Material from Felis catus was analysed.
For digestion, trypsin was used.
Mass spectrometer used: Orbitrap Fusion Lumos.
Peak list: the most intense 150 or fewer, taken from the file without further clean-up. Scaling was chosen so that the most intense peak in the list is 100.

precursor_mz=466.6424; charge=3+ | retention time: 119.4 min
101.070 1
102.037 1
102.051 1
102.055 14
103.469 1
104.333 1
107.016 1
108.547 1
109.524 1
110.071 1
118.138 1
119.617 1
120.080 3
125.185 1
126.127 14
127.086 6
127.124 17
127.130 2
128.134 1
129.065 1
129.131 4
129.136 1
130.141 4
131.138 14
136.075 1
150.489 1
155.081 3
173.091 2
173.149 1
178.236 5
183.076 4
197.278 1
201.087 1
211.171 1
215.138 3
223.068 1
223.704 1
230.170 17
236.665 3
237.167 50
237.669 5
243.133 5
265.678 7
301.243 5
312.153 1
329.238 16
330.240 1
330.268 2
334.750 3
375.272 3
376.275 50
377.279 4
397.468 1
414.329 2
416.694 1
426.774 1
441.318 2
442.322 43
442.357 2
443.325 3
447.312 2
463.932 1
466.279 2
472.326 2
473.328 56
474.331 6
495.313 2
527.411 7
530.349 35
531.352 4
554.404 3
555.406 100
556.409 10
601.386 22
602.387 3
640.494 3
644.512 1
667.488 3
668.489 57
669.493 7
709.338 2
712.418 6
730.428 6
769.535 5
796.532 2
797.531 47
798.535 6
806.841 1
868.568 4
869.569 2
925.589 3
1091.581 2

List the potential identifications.
(+229.16)-VLLLEAGPK(+229.16) (confident, 99%)

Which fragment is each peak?
y1+ (376.275) | y2+ (473.328) | y2++ (237.167) | y3+ (530.349) | y3++ (265.678) | y4+ (601.386) | y5+ (730.428) | b1+ (329.238) | b2+ (442.322) | b3+ (555.406) | b4+ (668.489) | b5+ (797.531) | b6+ (868.568) | b7+ (925.589) | y5-H2O+ (712.418) | a1+ (301.243) | a2+ (414.329) | a3+ (527.411) | a4+ (640.494) | a5+ (769.535) | internal AG-CO (101.070) | internal GP-CO (127.086) | internal AG (129.065) | internal GP (155.081) | internal EA-CO (173.091) | internal EA-H2O (183.076) | internal EA (201.087) | internal LE-CO (215.138) | internal LE (243.133) | imm. E (102.055) | cleaved tag (230.170) | tag reporter (126.127) | tag reporter (127.124) | tag reporter (127.130) | tag reporter (128.134) | tag reporter (129.131) | tag reporter (129.136) | tag reporter (130.141) | tag reporter (131.138) | y2++ M+1 (237.669) | b1+ M+1 (330.240) | y1+ M+1 (377.279) | b2+ M+1 (443.325) | y2+ M+1 (474.331) | y3+ M+1 (531.352) | b3+ M+1 (556.409) | y4+ M+1 (602.387) | b4+ M+1 (669.493) | b5+ M+1 (798.535) | b6+ M+1 (869.569)

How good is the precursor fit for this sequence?
Error in ppm: -0.4 (calculated m/z 466.6426).

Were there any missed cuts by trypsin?
Zero.